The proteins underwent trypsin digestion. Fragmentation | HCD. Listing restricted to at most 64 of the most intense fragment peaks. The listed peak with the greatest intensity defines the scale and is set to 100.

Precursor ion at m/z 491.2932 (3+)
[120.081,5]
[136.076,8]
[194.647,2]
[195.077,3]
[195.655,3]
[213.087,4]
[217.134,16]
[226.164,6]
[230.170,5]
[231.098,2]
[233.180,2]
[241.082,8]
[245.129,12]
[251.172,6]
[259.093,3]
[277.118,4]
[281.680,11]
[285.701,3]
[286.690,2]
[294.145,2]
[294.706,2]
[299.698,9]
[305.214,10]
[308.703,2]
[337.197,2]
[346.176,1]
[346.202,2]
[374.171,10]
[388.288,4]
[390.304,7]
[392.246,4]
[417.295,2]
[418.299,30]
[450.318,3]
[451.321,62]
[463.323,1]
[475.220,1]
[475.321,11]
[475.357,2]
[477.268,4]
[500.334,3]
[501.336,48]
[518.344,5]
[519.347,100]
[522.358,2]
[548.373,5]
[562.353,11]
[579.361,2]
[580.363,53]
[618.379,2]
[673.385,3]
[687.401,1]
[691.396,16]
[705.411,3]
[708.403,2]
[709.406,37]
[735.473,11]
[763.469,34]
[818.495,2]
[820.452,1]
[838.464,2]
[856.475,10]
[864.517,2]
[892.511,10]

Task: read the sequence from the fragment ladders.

The 3+ precursor at m/z 491.2932 corresponds to a neutral mass of 1470.858 Da.

y ladder (C-terminus first), start = water + proton (19.018):
y1 451.321: +432.303 = K(+304.21)
y2 580.363: +129.042 = E
y3 709.406: +129.043 = E
y4 856.475: +147.069 = F
The last y ion falls 615.39 short of MH+, which corresponds to a gap, left open

With a proton (1.007) as the starting point, the b ladder from the N-terminus reads:
b1 418.299: +417.292 = L/I with the terminal +304.21
b2 519.347: +101.048 = T
b4 763.469: +244.122 = a mass that would fit F + P, or L/I + M
b5 892.511: +129.042 = E
Difference between MH+ less water and the last b ion: 561.34 = a mass that would fit E + K(+304.21)

From b 519.347, y 856.475 and the neutral mass: 97.05 = P

The matched peptide is (tmtpro)-ITPFEEK(tmtpro), calculated mass 1470.858 Da. Note that the steps do not separate L from I.

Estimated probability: 99%
Labelled peaks: y1 (451.321); y1²⁺ (226.164); y2 (580.363); y3 (709.406); y4 (856.475); y5²⁺ (477.268); b1 (418.299); b2 (519.347); b4 (763.469); b5 (892.511); y2-H2O (562.353); y2-H2O²⁺ (281.680); y3-H2O (691.396); y3-H2O²⁺ (346.202); y4-H2O (838.464); b2-H2O (501.336); a1 (390.304); a4 (735.473); a5 (864.517); int(PF-CO) (217.134); int(EE-CO) (231.098); int(EE-H2O) (241.082); int(PF) (245.129); int(EE) (259.093); int(FE) (277.118); int(TPF) (346.176); int(PFE) (374.171); int(TPFE) (475.220); Imm-F (120.081); intact tag (305.214)